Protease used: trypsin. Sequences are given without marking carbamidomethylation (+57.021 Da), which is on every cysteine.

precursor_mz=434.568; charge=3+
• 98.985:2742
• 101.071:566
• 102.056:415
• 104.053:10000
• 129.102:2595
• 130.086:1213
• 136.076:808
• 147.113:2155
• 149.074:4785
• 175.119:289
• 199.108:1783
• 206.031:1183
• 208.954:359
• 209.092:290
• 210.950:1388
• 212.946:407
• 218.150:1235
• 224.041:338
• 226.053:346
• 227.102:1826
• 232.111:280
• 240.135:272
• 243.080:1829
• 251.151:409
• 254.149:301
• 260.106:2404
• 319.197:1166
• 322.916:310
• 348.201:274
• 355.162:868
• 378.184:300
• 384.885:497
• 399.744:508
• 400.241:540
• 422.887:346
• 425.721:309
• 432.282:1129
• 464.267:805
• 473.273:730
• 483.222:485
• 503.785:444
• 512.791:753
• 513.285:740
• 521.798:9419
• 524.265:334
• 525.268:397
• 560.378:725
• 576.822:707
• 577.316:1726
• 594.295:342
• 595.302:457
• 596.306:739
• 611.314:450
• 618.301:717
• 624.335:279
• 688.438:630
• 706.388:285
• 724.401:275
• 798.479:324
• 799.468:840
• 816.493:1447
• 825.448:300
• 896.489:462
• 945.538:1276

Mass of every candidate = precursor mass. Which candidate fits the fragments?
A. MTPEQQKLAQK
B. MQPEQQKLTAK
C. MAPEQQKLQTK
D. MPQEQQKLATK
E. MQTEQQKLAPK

Candidate B. b and y ions matched in the spectrum: 1 for A, 11 for B, 1 for C, 8 for D and 3 for E.

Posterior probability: 0.99
Peak labels:
ion	m/z
y1	147.113
y2	218.150
y3	319.197
y4	432.282
y5	560.378
y6	688.438
y7	816.493
y8	945.538
y8²⁺	473.273
y9²⁺	521.798
y9³⁺	348.201
b2	260.106
y1-H2O	129.102
y1-NH3	130.086
y7-H2O	798.479
y7-NH3	799.468
y7-H2O²⁺	399.744
y7-NH3²⁺	400.241
y8-H2O²⁺	464.267
y9-H2O²⁺	512.791
y9-NH3²⁺	513.285
y10-H2O²⁺	576.822
y10-NH3²⁺	577.316
b2-NH3	243.080
a2	232.111
internal-PE-CO	199.108
internal-PE-H2O	209.092
internal-PE	227.102
internal-QPE	355.162
internal-QPEQ	483.222
internal-PEQQK	611.314
internal-PEQQKL	724.401
imm. Q	101.071
imm. E	102.056
imm. M	104.053